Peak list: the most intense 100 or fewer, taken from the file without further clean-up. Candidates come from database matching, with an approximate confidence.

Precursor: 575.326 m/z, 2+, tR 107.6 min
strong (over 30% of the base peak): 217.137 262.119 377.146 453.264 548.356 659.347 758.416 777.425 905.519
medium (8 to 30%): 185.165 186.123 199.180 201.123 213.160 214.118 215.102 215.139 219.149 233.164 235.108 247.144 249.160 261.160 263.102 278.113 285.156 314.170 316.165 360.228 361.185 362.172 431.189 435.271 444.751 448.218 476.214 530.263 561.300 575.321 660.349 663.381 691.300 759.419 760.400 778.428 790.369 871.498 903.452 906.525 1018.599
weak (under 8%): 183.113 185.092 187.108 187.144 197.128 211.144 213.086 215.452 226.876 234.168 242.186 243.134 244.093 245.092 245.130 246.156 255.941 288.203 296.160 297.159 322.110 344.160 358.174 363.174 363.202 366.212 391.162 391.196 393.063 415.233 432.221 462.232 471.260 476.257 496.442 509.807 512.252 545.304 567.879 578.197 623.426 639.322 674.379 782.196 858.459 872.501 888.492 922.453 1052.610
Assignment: MLKNDLFIR [99%]
Intensity explained: 31% | Cleavages seen: 7 of 8 | Source protein: Uroporphyrinogen decarboxylase (hemE, Q8KAW2) | Residues: 1-9 | Species: Chlorobaculum tepidum | Order not fixed by the main ion series: I8-R9
Annotation:
mz,ion
217.14,a2
245.13,b2
288.20,y2
358.17,internal KND
435.27,y3
444.75,y7-NH3 2+
453.26,y7 2+
509.81,y8 2+
548.36,y4
663.38,y5
760.40,y6-NH3
777.43,y6
778.43,y6 iso1
888.49,y7-NH3
905.52,y7
906.53,y7 iso1
1018.60,y8

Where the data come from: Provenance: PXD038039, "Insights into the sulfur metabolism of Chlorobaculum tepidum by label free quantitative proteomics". Sample from Chlorobaculum tepidum TLS. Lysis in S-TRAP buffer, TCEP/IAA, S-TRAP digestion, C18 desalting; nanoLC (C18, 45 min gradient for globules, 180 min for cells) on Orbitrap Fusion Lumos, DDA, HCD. The sample: material: whole cell lysate; time: 40 hours post incubation. The digestion used trypsin. Fragmentation technique: HCD.